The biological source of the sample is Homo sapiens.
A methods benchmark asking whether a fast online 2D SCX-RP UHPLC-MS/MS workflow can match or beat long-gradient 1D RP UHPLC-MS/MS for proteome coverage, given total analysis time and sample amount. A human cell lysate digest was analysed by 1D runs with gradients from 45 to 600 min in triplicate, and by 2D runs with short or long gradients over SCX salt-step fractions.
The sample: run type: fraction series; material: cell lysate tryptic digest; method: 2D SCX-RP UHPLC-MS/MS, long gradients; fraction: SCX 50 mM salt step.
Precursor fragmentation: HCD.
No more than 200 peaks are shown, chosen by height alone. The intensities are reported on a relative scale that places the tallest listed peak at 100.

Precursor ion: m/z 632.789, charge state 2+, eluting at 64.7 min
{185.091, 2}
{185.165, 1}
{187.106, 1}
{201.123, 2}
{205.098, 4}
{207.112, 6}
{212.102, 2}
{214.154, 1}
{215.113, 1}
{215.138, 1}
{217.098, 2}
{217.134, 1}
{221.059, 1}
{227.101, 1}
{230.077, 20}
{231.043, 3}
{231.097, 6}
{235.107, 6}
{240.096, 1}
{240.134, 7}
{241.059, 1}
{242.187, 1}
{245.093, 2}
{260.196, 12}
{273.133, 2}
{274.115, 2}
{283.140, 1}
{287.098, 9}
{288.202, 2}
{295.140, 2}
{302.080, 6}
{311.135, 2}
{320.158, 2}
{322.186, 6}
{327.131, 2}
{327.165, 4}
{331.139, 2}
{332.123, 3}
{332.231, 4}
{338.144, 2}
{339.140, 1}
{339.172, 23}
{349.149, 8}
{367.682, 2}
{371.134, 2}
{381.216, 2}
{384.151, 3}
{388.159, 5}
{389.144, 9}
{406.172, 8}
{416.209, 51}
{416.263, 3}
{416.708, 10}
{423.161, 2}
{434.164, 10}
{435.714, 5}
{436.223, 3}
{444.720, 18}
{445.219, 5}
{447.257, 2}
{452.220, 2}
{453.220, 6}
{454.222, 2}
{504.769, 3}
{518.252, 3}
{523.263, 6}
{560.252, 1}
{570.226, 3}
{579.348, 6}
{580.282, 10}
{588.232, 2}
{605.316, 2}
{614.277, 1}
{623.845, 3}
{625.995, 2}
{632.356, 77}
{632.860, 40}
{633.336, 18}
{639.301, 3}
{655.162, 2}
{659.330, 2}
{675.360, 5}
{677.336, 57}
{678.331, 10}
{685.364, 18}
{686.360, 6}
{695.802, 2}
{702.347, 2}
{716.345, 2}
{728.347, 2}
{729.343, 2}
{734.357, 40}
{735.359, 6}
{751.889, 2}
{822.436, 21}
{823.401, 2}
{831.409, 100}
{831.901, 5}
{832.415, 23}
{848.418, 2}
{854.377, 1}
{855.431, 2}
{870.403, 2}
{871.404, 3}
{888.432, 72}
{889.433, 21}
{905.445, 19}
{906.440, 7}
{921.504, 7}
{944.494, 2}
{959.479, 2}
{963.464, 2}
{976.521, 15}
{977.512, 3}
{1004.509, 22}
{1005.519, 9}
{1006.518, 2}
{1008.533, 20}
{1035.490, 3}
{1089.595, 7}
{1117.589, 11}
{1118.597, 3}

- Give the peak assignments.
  [(322.19, "y2"), (436.22, "y3"), (523.26, "y4"), (580.28, "y5"), (677.34, "y6"), (339.17, "y6++"), (734.36, "y7"), (367.68, "y7++"), (831.41, "y8"), (416.21, "y8++"), (888.43, "y9"), (444.72, "y9++"), (1035.49, "y10"), (518.25, "y10++"), (230.08, "b3"), (434.16, "b5"), (588.23, "b7"), (659.33, "y6-H2O"), (716.35, "y7-H2O"), (871.40, "y9-NH3"), (435.71, "y9-H2O++"), (570.23, "b7-H2O"), (406.17, "a5"), (205.10, "internal FG"), (212.10, "internal GPG"), (331.14, "internal SNF-H2O"), (349.15, "internal SNF"), (416.71, "y8++ isotope"), (445.22, "y9++ isotope"), (735.36, "y7 isotope"), (832.42, "y8 isotope"), (889.43, "y9 isotope")]

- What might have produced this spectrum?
  1. GGN(deam)FGPGPGSNFR - 0.99

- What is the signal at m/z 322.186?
  The ion y2 accounts for m/z 322.186: the last 2 residues (FR), charge 1+.

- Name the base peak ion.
  m/z: 831.409 | Ion: y8 | Description: the last 8 residues (PGPGSNFR), charge 1+

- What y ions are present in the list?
  y2, y3, y4, y5, y6, y7, y8, y9 and y10.

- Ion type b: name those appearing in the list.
  b3, b5 and b7.